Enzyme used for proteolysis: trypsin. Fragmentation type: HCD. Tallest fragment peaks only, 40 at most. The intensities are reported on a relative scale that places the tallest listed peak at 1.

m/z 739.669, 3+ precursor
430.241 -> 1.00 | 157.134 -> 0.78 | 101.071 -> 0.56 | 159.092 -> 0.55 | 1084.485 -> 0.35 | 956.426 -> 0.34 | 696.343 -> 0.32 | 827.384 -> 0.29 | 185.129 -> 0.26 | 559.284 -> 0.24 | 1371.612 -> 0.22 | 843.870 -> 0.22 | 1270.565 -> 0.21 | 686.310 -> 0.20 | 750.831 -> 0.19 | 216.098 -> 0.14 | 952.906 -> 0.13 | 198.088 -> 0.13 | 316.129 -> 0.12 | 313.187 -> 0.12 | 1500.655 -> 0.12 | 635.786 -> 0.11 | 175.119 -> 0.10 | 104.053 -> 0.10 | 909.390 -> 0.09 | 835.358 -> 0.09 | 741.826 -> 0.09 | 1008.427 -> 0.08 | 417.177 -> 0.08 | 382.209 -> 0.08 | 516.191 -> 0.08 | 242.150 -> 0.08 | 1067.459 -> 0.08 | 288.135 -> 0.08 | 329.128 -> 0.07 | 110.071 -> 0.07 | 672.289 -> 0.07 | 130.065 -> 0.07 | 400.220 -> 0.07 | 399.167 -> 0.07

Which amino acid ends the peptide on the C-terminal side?
Arginine, R.

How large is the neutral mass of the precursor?
It comes to 2215.985 Da, via (m/z − 1.00728) × 3.

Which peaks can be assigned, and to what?
175.119 [y1], 430.241 [y4], 559.284 [y5], 696.343 [y6], 827.384 [y7], 956.426 [y8], 1084.485 [y9], 1270.565 [y10], 635.786 [y10(2+)], 1371.612 [y11], 686.310 [y11(2+)], 1500.655 [y12], 750.831 [y12(2+)], 843.870 [y13(2+)], 909.390 [y14(2+)], 952.906 [y15(2+)], 185.129 [b2], 313.187 [b3], 400.220 [b4], 1067.459 [y9-NH3], 741.826 [y12-H2O(2+)], 835.358 [y13-NH3(2+)], 1008.427 [y16-NH3(2+)], 382.209 [b4-H2O], 157.134 [a2], 198.088 [int(QS-H2O)], 216.098 [int(QS)], 242.150 [int(LQ)], 288.135 [int(TW)], 316.129 [int(WE)], 399.167 [int(WET-H2O)], 417.177 [int(WET)], 101.071 [immonium Q], 104.053 [immonium M], 110.071 [immonium H], 159.092 [immonium W]

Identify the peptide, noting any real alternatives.
ALQSMWETWQEMHEPGTR
Estimated probability: 99%
Competing matches: none